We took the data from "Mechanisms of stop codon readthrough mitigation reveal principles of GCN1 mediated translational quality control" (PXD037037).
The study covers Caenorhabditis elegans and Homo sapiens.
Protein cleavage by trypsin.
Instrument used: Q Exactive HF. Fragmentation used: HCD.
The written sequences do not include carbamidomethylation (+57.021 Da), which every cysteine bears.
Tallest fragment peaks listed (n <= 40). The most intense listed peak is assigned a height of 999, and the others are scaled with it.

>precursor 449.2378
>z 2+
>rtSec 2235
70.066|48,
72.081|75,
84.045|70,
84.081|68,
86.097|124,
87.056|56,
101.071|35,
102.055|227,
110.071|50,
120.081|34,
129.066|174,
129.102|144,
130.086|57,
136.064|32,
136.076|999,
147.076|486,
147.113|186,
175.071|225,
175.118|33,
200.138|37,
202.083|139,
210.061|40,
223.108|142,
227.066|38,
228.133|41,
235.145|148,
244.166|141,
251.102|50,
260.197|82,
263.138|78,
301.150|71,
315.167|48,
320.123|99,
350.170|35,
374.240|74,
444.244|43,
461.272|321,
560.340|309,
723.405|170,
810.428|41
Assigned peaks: y1 147.113, y2 260.197, y3 374.240, y4 461.272, y5 560.340, y6 723.405, y7 810.428, b2 175.071, y1-H2O 129.102, y1-NH3 130.086, y4-NH3 444.244, b3-H2O 320.123, a2 147.076, int NL-CO 200.138, int SN 202.083, int SY-CO 223.108, int NL 228.133, int YV-CO 235.145, int SY 251.102, int YV 263.138, int VSN 301.150, int SNL 315.167, int SYV 350.170, imm. V 72.081, imm. K-NH3 84.081, imm. L/I 86.097, imm. N 87.056, imm. Y 136.076
Peptide call: SSYVSNLK, secure
PTMs: none | Monoisotopic mass: 896.4603 Da | Matched intensity: 83% | From protein: CUB_2 domain-containing protein (C34H4.2, O45143) | Location: 158-165 | Organism: Caenorhabditis elegans | Neutral mass: 896.461 Da | Stretches of unproven order: none